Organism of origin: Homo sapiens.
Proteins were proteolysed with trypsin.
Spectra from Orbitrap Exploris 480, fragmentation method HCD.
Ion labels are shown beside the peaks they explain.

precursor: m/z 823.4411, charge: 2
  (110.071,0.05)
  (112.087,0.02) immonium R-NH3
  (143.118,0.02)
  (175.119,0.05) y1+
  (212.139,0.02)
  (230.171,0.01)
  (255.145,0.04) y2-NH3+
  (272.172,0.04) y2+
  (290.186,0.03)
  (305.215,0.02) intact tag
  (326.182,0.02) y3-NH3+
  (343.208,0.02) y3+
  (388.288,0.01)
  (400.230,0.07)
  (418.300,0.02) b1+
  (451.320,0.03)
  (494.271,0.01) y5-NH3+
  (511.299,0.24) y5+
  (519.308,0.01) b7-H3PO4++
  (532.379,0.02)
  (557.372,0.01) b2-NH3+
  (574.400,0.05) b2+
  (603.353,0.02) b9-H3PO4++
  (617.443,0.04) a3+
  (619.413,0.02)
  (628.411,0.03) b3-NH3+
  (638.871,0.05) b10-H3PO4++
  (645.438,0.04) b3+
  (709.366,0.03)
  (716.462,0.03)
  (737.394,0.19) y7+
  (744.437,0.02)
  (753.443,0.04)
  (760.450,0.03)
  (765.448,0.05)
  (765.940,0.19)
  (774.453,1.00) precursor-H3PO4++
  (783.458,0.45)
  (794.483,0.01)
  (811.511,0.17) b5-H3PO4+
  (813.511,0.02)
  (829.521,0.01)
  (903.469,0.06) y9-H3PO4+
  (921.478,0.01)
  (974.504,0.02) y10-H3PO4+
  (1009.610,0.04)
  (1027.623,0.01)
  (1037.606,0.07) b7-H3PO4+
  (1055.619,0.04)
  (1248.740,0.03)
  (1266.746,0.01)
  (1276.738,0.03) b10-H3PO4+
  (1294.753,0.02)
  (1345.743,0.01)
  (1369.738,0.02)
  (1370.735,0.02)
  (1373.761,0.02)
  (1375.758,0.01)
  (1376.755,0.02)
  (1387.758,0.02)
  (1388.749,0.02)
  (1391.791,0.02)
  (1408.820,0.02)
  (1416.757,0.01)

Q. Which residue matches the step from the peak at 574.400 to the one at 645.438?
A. Gap of 71.038 observed, consistent with residue mass 71.037 for alanine (A).

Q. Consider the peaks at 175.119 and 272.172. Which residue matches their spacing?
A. The step is 97.053; proline (P) has residue mass 97.053 and matches it.

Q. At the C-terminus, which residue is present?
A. It is arginine (R).

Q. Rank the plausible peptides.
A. [TMTpro]-LRAPS[Phospho]PEPAAPR
Probability: 99%

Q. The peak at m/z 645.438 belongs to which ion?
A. mz=645.438; ion=b3+; description=the first 3 residues (LRA), charge 1+